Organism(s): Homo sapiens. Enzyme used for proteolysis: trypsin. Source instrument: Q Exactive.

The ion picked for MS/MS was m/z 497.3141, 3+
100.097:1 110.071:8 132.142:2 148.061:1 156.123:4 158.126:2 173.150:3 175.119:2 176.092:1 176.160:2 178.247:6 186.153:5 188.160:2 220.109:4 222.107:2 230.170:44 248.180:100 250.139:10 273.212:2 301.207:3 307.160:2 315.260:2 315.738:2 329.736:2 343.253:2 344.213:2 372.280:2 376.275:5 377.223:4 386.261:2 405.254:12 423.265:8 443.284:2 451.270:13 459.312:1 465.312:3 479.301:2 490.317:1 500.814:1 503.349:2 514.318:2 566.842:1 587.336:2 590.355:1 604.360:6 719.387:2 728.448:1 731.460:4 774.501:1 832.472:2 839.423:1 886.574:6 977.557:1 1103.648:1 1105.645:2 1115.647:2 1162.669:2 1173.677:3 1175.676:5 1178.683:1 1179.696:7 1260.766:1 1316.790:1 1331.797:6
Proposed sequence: (+229.16)-AK(+229.16)LDNNK(+229.16) 0.90
Mods: a TMT 6/10/11-plex tag on the N-terminus, a TMT 6/10/11-plex tag on K2 and a TMT 6/10/11-plex tag on K7
Mass error: -1.9 ppm
Taxon: Homo sapiens
Matched peaks:
230.170	tag ion
886.574	b4
604.360	y3
376.275	y1
301.207	b1
719.387	y4
832.472	y5
273.212	a1
329.736	b2++
587.336	y3-NH3
490.317	y2
500.814	b5++